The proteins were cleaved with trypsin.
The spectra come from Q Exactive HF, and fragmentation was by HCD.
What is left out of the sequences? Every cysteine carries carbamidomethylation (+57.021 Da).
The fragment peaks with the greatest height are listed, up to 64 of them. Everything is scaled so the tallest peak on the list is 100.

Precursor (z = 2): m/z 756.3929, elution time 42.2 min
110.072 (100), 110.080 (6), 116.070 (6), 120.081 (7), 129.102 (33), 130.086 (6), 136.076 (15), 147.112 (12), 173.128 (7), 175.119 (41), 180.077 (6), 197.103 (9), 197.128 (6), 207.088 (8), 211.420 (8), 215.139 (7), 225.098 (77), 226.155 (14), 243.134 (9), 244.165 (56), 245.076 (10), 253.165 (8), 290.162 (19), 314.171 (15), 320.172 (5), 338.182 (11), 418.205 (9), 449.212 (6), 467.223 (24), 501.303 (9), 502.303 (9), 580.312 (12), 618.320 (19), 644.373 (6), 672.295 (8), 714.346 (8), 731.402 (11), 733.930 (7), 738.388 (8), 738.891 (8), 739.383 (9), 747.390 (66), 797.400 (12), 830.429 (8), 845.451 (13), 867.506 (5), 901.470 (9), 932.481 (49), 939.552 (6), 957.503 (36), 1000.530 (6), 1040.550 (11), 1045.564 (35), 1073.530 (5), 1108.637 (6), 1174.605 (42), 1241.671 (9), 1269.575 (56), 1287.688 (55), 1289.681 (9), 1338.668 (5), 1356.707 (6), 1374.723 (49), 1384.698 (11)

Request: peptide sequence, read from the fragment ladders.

For the precursor at m/z 756.3929 in charge state 2+, the neutral mass is 1510.771 Da.

y-ion ladder, read starting at the C-terminus, from H2O plus a proton (19.018):
y1 175.119: +156.101 = R
y3 418.205: +243.086 = tentatively D + Q, or E + N, or G + W, order unknown
y5 618.320: +200.115 = tentatively L/I + S, or T + V, order unknown
y6 731.402: +113.082 = L/I
y7 845.451: +114.049 = N
y8 932.481: +87.030 = S
y9 1045.564: +113.083 = L/I
y10 1174.605: +129.041 = E
y11 1287.688: +113.083 = L/I
y12 1374.723: +87.035 = S
Subtract the last y ion from the whole peptide (MH+): 137.06 = H

b series from the N-terminal end, starting value H+ (1.007):
b2 225.098: +224.091 = tentatively H + S, order unknown
b3 338.182: +113.084 = L/I
b4 467.223: +129.041 = E
b5 580.312: +113.089 = L/I

That gives HSLELSNL[200.115 Da][243.086 Da]R; these steps do not settle the rest. I and L are not distinguished.

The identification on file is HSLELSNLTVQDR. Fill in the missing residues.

TV weighs 200.116, for the gap of 200.115.
QD weighs 243.086, for the gap of 243.086.
Calculated mass 1510.774 Da; observed 1510.771 Da.

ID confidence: high, 99%
What each peak is: 175.119: y1, 418.205: y3, 618.320: y5, 731.402: y6, 845.451: y7, 932.481: y8, 1045.564: y9, 1174.605: y10, 1287.688: y11, 1374.723: y12, 225.098: b2, 338.182: b3, 467.223: b4, 580.312: b5, 1356.707: y12-18, 207.088: b2-18, 320.172: b3-18, 449.212: b4-18, 197.103: a2, 747.390: prec-18^2, 197.128: int(LT-18), 215.139: int(LT), 243.134: int(LE), 110.072: immonium H